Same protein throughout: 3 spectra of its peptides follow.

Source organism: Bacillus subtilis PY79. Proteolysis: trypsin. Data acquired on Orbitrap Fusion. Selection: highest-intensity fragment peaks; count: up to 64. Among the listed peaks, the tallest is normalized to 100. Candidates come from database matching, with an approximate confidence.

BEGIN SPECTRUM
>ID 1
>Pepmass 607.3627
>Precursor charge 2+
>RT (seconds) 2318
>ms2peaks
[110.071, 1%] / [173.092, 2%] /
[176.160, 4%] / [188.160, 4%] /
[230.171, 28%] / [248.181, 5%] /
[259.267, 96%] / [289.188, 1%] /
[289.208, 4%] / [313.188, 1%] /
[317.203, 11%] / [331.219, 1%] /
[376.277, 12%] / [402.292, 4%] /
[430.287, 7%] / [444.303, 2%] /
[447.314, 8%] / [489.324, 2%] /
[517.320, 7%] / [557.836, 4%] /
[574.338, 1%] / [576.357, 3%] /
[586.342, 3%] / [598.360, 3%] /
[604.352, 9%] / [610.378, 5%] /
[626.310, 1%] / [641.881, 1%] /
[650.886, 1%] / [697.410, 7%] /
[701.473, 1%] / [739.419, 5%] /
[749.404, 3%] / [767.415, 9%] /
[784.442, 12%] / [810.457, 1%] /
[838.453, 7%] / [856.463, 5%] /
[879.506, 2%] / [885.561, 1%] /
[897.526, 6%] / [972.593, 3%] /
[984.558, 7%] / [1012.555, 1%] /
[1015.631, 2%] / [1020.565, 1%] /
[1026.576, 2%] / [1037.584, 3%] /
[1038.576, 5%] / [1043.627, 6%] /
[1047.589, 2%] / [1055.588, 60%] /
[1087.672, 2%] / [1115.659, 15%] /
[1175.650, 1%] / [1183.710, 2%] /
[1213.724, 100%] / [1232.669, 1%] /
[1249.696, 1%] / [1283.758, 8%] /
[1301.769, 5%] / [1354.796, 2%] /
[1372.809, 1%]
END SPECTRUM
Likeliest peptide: [+229.1629]-SLSSYAK[+229.1629]
Conf.: confident
Runners-up: nothing close
Ions assigned: 1213.724 parent | 230.171 tag ion | 376.277 y1 | 784.442 y5 | 317.203 b1 | 767.415 b5 | 604.352 b4 | 447.314 y2 | 838.453 b6 | 517.320 b3 | 697.410 y4 | 430.287 b2 | 897.526 y6 | 610.378 y3 | 739.419 a5 | 402.292 a2 | 289.208 a1 | 598.360 parent-H2O++ | 749.404 b5-H2O | 586.342 b4-H2O | 576.357 a4 | 489.324 a3 | 810.457 a6

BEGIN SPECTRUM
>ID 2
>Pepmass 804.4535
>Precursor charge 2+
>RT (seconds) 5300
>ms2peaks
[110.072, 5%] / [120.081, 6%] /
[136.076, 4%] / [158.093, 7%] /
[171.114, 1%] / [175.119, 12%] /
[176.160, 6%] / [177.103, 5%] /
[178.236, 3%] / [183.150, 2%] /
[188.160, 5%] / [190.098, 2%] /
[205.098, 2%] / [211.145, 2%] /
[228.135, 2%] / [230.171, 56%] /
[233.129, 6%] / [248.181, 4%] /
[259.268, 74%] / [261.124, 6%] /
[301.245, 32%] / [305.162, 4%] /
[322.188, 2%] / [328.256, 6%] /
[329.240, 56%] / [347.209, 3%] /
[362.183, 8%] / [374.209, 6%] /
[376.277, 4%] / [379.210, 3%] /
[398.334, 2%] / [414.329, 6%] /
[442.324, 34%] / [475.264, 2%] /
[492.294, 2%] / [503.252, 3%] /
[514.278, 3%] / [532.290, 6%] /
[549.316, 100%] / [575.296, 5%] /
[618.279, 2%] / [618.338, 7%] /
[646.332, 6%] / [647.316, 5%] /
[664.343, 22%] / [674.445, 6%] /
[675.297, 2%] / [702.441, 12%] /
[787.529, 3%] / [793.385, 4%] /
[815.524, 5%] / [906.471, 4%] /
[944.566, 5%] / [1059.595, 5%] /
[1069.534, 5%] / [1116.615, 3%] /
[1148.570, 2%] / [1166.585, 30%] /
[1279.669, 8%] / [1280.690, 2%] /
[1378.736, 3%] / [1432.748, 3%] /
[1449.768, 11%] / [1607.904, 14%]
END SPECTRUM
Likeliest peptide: [+229.1629]-VLPYLEN[+0.9840]GIGFR
Conf.: confident
Runners-up: nothing close
Ions assigned: 549.316 y5 | 230.171 tag ion | 329.240 b1 | 442.324 b2 | 301.245 a1 | 1166.585 y10 | 664.343 y6 | 1607.904 parent | 702.441 b4 | 175.119 y1 | 362.183 y3-NH3 | 1279.669 y11 | 158.093 y1-NH3 | 374.209 internal LPY | 532.290 y5-NH3 | 414.329 a2 | 120.081 imm. F | 261.124 internal PY | 233.129 internal PY-CO | 674.445 a4 | 647.316 y6-NH3 | 177.103 internal GF-CO | 815.524 b5 | 1059.595 b7 | 944.566 b6 | 1069.534 y9 | 136.076 imm. Y | 906.471 y8 | 305.162 y2-NH3 | 793.385 y7 | 379.210 y3 | 503.252 internal PYLE | 787.529 a5 | 1116.615 b8 | 205.098 internal GF | 492.294 y4 | 1148.570 y10-H2O | 475.264 y4-NH3 | 228.135 internal GIG | 211.145 internal LP | 618.279 internal PYLEN[+0.9840] | 675.297 internal PYLEN[+0.9840]G | 183.150 internal LP-CO | 322.188 y2 | 171.114 internal GI

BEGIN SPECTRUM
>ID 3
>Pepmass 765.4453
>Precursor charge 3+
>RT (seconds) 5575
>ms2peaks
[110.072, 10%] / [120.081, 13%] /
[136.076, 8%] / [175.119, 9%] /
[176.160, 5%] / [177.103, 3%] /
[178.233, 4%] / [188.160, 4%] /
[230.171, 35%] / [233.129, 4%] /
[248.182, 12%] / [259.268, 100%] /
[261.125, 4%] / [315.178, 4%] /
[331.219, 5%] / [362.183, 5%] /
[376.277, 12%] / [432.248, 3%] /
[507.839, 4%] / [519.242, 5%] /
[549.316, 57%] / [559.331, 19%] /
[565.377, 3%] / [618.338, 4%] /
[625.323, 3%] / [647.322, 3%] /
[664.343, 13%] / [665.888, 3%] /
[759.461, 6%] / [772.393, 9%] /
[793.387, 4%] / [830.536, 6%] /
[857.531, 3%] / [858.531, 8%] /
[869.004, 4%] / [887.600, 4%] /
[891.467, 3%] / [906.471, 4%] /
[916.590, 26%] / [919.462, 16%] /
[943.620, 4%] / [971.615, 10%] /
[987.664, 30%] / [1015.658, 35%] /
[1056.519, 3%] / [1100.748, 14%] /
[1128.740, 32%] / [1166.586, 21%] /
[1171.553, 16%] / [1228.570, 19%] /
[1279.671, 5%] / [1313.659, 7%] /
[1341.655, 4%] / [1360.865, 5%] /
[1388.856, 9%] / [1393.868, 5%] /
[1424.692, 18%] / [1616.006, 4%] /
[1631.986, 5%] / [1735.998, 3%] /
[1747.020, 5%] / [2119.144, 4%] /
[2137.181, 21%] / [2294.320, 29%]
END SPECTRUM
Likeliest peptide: [+229.1629]-TLDK[+229.1629]VLPYLEN[+0.9840]GIGFR
Conf.: confident
Runners-up: nothing close
Ions assigned: 549.316 y5 | 1015.658 b5 | 230.171 tag ion | 1128.740 b6 | 987.664 a5 | 2294.320 parent | 916.590 b4 | 1166.586 y10 | 559.331 b3 | 1100.748 a6 | 120.081 imm. F | 664.343 y6 | 175.119 y1 | 1388.856 b8 | 136.076 imm. Y | 331.219 b1 | 1360.865 a8 | 1279.671 y11 | 362.183 y3-NH3 | 793.387 y7 | 906.471 y8 | 647.322 y6-NH3 | 1735.998 y13

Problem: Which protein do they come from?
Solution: DNA-directed RNA polymerase subunit beta (rpoB, P37870).

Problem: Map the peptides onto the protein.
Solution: TLDKVLPYLENGIGFR (314-329), VLPYLENGIGFR (318-329), SLSSYAK (530-536).

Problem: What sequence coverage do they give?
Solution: 2% of the sequence (23 out of 1193 residues).